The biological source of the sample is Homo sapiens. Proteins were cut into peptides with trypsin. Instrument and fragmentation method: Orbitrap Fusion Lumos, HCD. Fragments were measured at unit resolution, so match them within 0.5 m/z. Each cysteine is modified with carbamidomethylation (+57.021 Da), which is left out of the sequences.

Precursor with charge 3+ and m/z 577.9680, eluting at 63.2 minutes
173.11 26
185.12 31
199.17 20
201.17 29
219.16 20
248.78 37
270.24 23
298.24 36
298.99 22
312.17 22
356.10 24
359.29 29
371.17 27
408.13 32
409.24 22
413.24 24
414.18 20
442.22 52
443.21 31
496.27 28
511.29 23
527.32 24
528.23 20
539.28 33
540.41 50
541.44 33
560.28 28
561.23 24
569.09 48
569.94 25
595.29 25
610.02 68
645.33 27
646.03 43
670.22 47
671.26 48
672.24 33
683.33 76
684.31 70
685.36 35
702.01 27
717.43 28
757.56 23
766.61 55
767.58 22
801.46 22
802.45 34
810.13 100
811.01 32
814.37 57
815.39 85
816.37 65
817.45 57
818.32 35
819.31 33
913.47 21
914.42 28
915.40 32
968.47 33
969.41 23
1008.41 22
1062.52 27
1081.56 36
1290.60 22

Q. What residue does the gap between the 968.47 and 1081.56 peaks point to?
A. Here the gap is 113.09, a match for leucine or isoleucine (L/I) with its residue mass of 113.08.

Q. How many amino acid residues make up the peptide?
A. A total of 15 residues.

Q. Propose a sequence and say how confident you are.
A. LSELAHLEEDVHLAR (0.90)

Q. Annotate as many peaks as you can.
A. 173.11 [a2]; 201.17 [b2]; 298.24 [y5^2]; 312.17 [b3-H2O]; 359.29 [y3]; 496.27 [y4]; 540.41 [y14^3]; 560.28 [b10-H2O^2]; 569.09 [b10^2]; 595.29 [y5]; 610.02 [y10^2]; 645.33 [y11^2]; 702.01 [y12^2]; 757.56 [y13-H2O^2]; 766.61 [y13^2]; 810.13 [y14^2]; 968.47 [y8]; 969.41 [y8+i]; 1081.56 [y9]

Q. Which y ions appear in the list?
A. y3, y4, y5, y8, y9, y10, y11, y12, y13 and y14.

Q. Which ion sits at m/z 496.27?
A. m/z 496.27 corresponds to y4, i.e. the last 4 residues (HLAR), charge 1+.